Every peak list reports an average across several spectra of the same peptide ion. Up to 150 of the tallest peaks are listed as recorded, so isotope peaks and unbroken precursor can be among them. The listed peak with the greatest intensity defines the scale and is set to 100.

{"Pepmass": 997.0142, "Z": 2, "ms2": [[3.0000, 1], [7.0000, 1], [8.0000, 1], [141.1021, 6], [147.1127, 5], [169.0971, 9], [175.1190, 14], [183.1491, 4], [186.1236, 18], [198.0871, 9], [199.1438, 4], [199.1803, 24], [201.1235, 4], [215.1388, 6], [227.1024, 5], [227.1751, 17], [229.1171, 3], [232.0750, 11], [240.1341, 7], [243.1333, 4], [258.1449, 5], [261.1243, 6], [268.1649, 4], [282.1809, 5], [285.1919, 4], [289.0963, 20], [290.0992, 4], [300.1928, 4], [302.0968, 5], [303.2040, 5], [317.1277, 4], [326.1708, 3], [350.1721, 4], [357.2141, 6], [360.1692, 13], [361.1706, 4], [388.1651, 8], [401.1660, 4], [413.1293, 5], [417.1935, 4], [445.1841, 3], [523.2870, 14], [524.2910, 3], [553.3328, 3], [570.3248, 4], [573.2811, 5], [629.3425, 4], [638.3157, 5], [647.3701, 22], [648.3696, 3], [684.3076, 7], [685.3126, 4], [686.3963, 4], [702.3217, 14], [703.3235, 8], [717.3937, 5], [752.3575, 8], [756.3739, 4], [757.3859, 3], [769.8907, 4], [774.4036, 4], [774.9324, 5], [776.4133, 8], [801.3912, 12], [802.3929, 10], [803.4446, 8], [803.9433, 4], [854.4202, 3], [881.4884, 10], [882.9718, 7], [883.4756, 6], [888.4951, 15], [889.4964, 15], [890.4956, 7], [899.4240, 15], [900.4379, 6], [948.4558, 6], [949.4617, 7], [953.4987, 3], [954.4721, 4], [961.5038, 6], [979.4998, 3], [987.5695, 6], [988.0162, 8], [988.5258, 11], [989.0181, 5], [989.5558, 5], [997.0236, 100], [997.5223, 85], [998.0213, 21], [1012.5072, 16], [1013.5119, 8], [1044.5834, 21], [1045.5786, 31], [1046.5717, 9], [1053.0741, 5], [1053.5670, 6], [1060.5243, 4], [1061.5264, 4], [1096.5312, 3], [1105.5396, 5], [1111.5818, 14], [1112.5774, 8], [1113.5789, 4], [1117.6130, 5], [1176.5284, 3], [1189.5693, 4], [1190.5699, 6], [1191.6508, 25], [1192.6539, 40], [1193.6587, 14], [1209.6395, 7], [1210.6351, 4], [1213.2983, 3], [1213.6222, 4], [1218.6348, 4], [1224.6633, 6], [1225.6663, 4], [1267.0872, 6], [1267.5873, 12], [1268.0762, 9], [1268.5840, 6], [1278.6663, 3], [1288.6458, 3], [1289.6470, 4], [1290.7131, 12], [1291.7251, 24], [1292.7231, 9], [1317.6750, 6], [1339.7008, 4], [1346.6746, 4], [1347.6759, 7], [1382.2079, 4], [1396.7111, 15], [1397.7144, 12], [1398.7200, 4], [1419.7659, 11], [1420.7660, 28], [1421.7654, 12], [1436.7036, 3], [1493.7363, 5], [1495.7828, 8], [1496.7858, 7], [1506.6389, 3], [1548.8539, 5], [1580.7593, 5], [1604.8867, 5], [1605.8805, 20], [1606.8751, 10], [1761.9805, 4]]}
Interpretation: AC(cam)GVGKEVF(deam)GVLEPFNIR - 0.99
Intensity explained: 51%; From protein: Lysine-sensitive aspartokinase 3 (lysC, P08660); Order not shown by the fragments: P14-I17
Fragment assignments: 175.1190 is y1; 232.0750 is b2; 285.1919 is int VGK; 289.0963 is b3; 290.0992 is b3 13C; 317.1277 is int C(cam)GV; 357.2141 is int KEV; 360.1692 is a4; 361.1706 is a4 13C; 388.1651 is b4; 417.1935 is a5; 445.1841 is b5; 573.2811 is b6; 629.3425 is y5-NH3; 684.3076 is b7-H2O; 685.3126 is b7-H2O 13C; 702.3217 is b7; 703.3235 is b7 13C; 774.9324 is y13++; 801.3912 is b8; 802.3929 is b8 13C; 803.4446 is y14++; 803.9433 is y14++ 13C; 881.4884 is y16++; 888.4951 is y7; 889.4964 is y7 13C; 890.4956 is y7 13C2; 949.4617 is b9; 961.5038 is y17++; 987.5695 is y8; 988.0162 is p-H2O++; 988.5258 is p-H2O++ 13C; 989.0181 is p-H2O++ 13C2; 997.0236 is p++; 997.5223 is p++ 13C; 998.0213 is p++ 13C2; 1044.5834 is y9; 1105.5396 is b11; 1192.6539 is y10; 1193.6587 is y10 13C; 1218.6348 is b12; 1291.7251 is y11; 1292.7231 is y11 13C; 1347.6759 is b13; 1420.7660 is y12; 1421.7654 is y12 13C; 1548.8539 is y13; 1605.8805 is y14; 1606.8751 is y14 13C; 1761.9805 is y16

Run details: The biological material was derived from Escherichia coli. Fragmentation mode: HCD.